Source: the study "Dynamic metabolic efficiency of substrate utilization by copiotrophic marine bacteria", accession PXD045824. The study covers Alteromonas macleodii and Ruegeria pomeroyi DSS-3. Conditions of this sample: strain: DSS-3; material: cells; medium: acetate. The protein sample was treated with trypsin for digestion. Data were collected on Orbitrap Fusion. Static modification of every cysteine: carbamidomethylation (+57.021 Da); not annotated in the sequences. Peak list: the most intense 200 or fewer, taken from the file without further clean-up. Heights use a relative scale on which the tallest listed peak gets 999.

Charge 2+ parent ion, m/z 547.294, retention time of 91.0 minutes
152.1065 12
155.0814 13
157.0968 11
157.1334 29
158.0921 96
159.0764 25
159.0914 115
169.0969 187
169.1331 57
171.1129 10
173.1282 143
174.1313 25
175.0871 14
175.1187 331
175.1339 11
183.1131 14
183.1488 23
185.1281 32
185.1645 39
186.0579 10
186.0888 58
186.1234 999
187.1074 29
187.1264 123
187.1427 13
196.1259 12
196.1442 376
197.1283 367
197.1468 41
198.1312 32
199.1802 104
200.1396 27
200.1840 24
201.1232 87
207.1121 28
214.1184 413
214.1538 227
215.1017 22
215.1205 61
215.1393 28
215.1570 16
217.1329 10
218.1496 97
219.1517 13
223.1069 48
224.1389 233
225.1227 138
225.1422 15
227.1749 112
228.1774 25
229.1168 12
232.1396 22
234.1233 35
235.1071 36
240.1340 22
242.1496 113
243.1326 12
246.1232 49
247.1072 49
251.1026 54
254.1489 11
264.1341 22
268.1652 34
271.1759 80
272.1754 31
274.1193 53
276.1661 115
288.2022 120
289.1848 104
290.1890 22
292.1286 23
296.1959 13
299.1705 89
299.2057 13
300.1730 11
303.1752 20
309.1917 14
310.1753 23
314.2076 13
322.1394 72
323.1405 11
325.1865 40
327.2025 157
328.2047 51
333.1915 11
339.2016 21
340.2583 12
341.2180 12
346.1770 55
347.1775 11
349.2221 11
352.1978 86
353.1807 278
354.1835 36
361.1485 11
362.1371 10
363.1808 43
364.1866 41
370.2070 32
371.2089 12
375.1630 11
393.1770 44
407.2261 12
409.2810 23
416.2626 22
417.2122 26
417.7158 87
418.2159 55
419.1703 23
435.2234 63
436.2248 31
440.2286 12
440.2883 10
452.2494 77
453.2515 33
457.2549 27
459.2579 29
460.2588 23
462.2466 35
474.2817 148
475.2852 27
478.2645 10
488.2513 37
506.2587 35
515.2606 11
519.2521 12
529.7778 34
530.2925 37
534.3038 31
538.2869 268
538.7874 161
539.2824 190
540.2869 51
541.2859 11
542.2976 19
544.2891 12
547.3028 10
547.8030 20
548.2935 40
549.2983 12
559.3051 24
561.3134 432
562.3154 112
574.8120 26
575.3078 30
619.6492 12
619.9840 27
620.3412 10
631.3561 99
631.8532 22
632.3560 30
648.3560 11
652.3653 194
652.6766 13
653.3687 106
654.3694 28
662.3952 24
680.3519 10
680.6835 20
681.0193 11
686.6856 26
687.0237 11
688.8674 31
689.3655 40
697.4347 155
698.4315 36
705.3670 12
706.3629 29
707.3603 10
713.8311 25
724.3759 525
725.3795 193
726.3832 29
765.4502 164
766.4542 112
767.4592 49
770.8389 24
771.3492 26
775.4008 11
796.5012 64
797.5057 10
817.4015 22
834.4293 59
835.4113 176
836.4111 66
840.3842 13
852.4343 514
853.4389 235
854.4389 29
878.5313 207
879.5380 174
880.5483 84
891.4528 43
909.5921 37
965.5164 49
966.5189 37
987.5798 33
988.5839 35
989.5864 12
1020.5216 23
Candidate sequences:
- QLQYSWLR [99%]
Formula: C51H76N14O13
Calculated monoisotopic mass: 1092.5716 Da
Explained intensity: 38%
Protein match: (S)-2-haloacid dehalogenase (dehII, Q5LKE4)
Organism: Ruegeria pomeroyi
Measured neutral mass: 1092.573 Da
Order not shown by the fragments: none
Labelled peaks:
158.09	y1-NH3
159.09	immonium W
175.12	y1
214.15	a2
224.14	b2-H2O
225.12	b2-NH3
225.14	b2-H2O iso1
242.15	b2
271.18	y2-NH3
288.20	y2
352.20	b3-H2O
353.18	b3-NH3
354.18	b3-NH3 iso1
370.21	b3
371.21	b3 iso1
417.72	y6-H2O(2+)
418.22	y6-H2O(2+) iso1
457.25	y3-NH3
474.28	y3
475.29	y3 iso1
515.26	b4-H2O
538.29	precursor-H2O(2+)
538.79	precursor-H2O(2+) iso1
544.29	y4-NH3
561.31	y4
562.32	y4 iso1
706.36	y5-H2O
707.36	y5-H2O iso1
724.38	y5
725.38	y5 iso1
726.38	y5 iso2
834.43	y6-H2O
835.41	y6-NH3
836.41	y6-NH3 iso1
852.43	y6
853.44	y6 iso1
854.44	y6 iso2
965.52	y7
966.52	y7 iso1
Likely interfering peptide: NVLILSYAAK, charge 2, m/z 546.33; its peaks: b2 214.12, y2 218.15, y3 289.18, b3 327.20, b4 440.29, y4 452.25, y5 539.28, y6 652.37, y7 765.45, y8 878.53